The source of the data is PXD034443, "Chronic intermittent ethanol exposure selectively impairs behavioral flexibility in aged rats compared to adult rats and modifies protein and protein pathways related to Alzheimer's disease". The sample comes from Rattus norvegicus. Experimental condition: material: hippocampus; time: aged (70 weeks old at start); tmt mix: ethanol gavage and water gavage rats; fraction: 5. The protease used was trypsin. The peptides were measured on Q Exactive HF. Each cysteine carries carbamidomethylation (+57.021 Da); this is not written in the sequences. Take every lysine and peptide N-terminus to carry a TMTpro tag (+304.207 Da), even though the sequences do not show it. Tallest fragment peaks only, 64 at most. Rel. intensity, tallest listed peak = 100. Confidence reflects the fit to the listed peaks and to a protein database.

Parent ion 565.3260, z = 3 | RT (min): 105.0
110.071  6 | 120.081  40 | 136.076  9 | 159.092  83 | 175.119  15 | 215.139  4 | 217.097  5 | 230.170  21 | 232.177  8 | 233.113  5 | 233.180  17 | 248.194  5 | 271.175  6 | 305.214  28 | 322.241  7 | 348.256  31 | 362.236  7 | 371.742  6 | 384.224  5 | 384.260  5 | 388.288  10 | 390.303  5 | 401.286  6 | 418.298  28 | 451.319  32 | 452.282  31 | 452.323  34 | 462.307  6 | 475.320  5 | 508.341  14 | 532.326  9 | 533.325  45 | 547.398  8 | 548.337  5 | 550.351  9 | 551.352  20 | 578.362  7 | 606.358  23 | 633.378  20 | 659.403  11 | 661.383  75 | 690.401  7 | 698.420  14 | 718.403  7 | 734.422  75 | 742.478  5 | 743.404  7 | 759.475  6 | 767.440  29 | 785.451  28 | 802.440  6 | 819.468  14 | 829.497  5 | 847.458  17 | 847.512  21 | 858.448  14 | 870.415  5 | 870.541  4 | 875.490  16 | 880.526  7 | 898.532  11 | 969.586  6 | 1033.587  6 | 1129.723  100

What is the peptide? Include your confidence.
1. LDQWLTTMLLR [confident]

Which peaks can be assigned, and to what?
159.092: imm(W) | 661.383: b_3 | 734.422: y_6 | 533.325: b_2 | 305.214: whole tag | 418.298: b_1 | 847.512: y_7 | 633.378: y_5 | 847.458: b_4 | 175.119: y_1 | 819.468: a_4 | 532.326: y_4 | 1033.587: y_8 | 271.175: y_2-NH3 | 401.286: y_3 | 384.260: y_3-NH3 | 829.497: y_7-H2O | 390.303: a_1